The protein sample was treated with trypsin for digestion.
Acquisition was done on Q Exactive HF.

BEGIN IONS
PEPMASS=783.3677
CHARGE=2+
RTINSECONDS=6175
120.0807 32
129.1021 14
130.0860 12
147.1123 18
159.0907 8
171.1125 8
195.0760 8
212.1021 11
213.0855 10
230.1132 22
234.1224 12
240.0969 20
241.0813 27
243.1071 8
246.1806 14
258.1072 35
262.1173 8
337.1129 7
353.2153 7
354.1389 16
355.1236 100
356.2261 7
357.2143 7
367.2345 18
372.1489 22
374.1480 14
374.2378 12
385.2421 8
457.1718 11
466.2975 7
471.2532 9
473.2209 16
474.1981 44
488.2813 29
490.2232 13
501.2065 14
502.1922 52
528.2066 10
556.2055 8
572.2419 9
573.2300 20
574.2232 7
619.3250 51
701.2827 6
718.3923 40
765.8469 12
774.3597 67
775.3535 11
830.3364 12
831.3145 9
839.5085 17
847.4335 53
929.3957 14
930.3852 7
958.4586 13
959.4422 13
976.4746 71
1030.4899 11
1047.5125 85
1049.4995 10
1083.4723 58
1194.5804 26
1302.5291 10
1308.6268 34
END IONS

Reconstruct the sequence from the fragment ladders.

Charge 2+ and m/z 783.3677 put the neutral mass of the precursor at 1564.721 Da.

Reading the y ions from the C-terminus, with water plus a proton (19.018) as the start:
y1 147.1123: +128.0945 = K
y2 246.1806: +99.0683 = V
y3 374.2378: +128.0572 = Q
y4 488.2813: +114.0435 = N
y5 619.3250: +131.0437 = M
y6 718.3923: +99.0673 = V
y7 847.4335: +129.0412 = E
y8 976.4746: +129.0411 = E
y9 1047.5125: +71.0379 = A
y10 1194.5804: +147.0679 = F
y11 1308.6268: +114.0464 = N
Subtract the last y ion from the whole peptide (MH+): 257.10 = possibly A + W, or C(+57.02) + P, or E + Q (order not shown)

b ions, from the N-terminus, starting at a proton (1.007):
b2 258.1072: +257.0999 = possibly A + W, or C(+57.02) + P, or E + Q (order not shown)
b3 372.1489: +114.0417 = N

What the steps support is [gap 257.0999]NFAEEVMNQVK; they leave the rest open.

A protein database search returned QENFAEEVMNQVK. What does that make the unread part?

257.0999 = QE (calculated 257.101)
Total: 1564.719 Da calculated, 1564.721 Da from the precursor.

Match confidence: 99%
Peaks accounted for: y1 (147.1123), y2 (246.1806), y3 (374.2378), y4 (488.2813), y5 (619.3250), y6 (718.3923), y7 (847.4335), y8 (976.4746), y9 (1047.5125), y10 (1194.5804), y11 (1308.6268), b2 (258.1072), b3 (372.1489), y1-H2O (129.1021), y1-NH3 (130.0860), y3-H2O (356.2261), y3-NH3 (357.2143), y4-NH3 (471.2532), y8-H2O (958.4586), y8-NH3 (959.4422), y9-NH3 (1030.4899), b2-H2O (240.0969), b2-NH3 (241.0813), b3-H2O (354.1389), b3-NH3 (355.1236), b4-H2O (501.2065), b4-NH3 (502.1922), b5-H2O (572.2419), b5-NH3 (573.2300), b6-H2O (701.2827), b7-H2O (830.3364), b7-NH3 (831.3145), b8-H2O (929.3957), b8-NH3 (930.3852), b11-H2O (1302.5291), a2 (230.1132), precursor-H2O^2 (774.3597), int(NF-CO) (234.1224), int(NQ) (243.1071), int(NF) (262.1173), int(MNQ) (374.1480), int(EVMN) (474.1981), immonium F (120.0807)